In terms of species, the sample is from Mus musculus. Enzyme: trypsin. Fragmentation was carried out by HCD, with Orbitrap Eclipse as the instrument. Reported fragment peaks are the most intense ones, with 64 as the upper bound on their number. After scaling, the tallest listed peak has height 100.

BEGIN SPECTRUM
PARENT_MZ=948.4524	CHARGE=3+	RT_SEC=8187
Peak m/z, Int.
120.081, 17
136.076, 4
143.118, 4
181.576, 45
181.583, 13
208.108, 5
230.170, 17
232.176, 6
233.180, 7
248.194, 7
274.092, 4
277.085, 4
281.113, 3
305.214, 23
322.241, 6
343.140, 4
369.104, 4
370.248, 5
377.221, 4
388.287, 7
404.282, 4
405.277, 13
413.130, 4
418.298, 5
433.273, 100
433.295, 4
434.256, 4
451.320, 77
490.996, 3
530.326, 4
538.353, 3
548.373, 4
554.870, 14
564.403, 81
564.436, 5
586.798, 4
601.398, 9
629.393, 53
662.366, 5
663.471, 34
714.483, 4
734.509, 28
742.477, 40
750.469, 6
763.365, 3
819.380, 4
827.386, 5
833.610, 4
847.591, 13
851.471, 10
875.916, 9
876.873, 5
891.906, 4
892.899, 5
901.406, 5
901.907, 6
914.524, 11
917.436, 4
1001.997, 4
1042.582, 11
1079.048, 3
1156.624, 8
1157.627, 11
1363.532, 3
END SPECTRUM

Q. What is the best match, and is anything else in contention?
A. (+304.21)-QPVIGDQNS(+79.97)DS(+79.97)DEM(+15.99)LAVLK(+304.21)
Conf.: 99%

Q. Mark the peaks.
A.
277.085	EM(+15.99) internal
305.214	intact tag
405.277	a1
433.273	b1
451.320	y1
530.326	b2
564.403	y2
601.398	a3
629.393	b3
663.471	y3
714.483	a4
734.509	y4
742.477	b4
847.591	y5
914.524	b6
1042.582	b7
1156.624	b8
1157.627	b8+i

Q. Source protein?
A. Transcriptional regulator ATRX (Atrx, Q61687), residues 709 to 727.

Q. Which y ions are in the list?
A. y1, y2, y3, y4 and y5.